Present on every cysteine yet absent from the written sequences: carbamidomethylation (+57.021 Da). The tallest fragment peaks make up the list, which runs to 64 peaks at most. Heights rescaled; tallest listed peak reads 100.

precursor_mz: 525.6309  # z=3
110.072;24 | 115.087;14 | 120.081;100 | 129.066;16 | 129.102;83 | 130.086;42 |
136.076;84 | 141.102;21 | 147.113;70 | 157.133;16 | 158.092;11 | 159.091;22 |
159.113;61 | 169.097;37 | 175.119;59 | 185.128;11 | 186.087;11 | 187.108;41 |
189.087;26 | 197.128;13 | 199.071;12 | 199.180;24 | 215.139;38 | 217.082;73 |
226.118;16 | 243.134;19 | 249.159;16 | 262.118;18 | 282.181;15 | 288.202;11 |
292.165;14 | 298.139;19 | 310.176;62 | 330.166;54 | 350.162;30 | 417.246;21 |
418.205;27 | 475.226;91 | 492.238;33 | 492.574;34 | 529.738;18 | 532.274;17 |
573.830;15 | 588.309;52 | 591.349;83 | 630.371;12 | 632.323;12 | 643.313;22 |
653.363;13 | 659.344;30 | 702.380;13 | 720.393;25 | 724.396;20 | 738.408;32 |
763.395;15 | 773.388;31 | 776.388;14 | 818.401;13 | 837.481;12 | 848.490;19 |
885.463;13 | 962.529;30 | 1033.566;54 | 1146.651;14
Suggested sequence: VSEIIANKEPAIYK [0.99]
Molecular formula: C72H119N17O22; Theoretical neutral mass: 1573.8716 Da; Order taken from the database: P10-I12
Marked peaks: 129.102 [y1-H2O] | 130.086 [y1-NH3] | 136.076 [immonium Y] | 147.113 [y1] | 159.113 [a2] | 169.097 [b2-H2O] | 187.108 [b2] | 282.181 [int PAI] | 292.165 [y2-H2O] | 298.139 [b3-H2O] | 310.176 [y2] | 330.166 [int SEI] | 573.830 [y10²⁺] | 591.349 [y5] | 630.371 [y11²⁺] | 702.380 [y6-H2O] | 720.393 [y6] | 738.408 [y13²⁺] | 837.481 [b8-H2O] | 848.490 [y7] | 962.529 [y8] | 1033.566 [y9] | 1146.651 [y10]

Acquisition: The sample was taken from Dicentrarchus labrax. Conditions of this sample: material: liver; time: 85 days of feeding. Proteins were subjected to digestion with trypsin. Recorded on Q Exactive.